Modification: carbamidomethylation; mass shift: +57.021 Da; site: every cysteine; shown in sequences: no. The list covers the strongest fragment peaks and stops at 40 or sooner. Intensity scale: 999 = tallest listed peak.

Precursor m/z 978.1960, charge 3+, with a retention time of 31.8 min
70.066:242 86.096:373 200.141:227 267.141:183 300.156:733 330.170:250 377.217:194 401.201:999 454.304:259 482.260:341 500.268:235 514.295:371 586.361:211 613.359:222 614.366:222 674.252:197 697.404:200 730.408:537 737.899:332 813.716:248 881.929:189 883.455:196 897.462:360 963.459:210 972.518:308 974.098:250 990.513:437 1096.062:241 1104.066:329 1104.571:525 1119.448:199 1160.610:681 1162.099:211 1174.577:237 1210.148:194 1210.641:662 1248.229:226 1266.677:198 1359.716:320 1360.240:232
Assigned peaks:
m/z 377.217: y3 +TTR
m/z 990.513: y16++
m/z 1104.066: y18++ +NL
m/z 1160.610: y19++ +L
m/z 1210.148: y20++ +V
m/z 1266.677: y21++ +I
m/z 1359.716: y23++ +DA
m/z 330.170: b3 +LTD
m/z 401.201: b4 +A
m/z 514.295: b5 +I
m/z 613.359: b6 +V
m/z 972.518: precursor-NH3+++
m/z 300.156: DAI internal
m/z 86.096: imm. L/I
m/z 1104.571: y18++ isotope
Sequence: LTDAIVLNLTNQYVELLDREELTTR (90%)
Matched intensity: 48%
Backbone bonds with an ion: 8 of 24
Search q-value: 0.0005
Protein match: Maestro heat like repeat family member 2B (MROH2B, F7AX38)
Protein positions: 1524-1548

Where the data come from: Sample origin: Equus caballus. The sample: material: spermatozoa; method: reversed-phase UHPLC, positive ESI, Q-TOF, auto MS/MS, label-free. Digestion enzyme: trypsin. Fragmentation mode: CID.